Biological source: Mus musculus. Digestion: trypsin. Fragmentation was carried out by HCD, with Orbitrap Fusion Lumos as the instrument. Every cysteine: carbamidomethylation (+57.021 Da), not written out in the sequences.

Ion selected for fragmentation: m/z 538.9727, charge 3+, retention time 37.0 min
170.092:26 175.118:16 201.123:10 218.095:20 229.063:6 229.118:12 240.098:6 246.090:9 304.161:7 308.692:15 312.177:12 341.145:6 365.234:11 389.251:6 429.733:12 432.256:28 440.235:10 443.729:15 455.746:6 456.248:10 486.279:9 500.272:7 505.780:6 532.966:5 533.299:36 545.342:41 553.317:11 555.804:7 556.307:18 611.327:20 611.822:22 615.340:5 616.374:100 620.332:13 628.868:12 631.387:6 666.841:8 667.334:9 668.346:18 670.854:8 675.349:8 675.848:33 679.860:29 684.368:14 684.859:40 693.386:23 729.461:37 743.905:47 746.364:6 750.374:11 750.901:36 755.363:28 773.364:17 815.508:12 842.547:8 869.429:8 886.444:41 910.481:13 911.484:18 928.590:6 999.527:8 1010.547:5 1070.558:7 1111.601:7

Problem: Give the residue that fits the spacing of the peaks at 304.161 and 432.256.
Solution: Measured gap 128.095 versus residue mass 128.095: a match to lysine (K).

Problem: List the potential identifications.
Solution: KKEEEELIALKER (prob. 0.99)

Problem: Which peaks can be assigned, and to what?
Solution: 175.118 is y(1) | 304.161 is y(2) | 432.256 is y(3) | 545.342 is y(4) | 616.374 is y(5) | 308.692 is y(5)++ | 729.461 is y(6) | 365.234 is y(6)++ | 842.547 is y(7) | 615.340 is y(10)++ | 679.860 is y(11)++ | 743.905 is y(12)++ | 773.364 is b(6) | 886.444 is b(7) | 443.729 is b(7)++ | 999.527 is b(8) | 500.272 is b(8)++ | 1070.558 is b(9) | 670.854 is y(11)-H2O++ | 755.363 is b(6)-H2O | 869.429 is b(7)-NH3 | 532.966 is parent-H2O+++ | 533.299 is parent-NH3+++

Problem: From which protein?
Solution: Troponin T, fast skeletal muscle (Tnnt3, Q9QZ47), residues 97 to 109.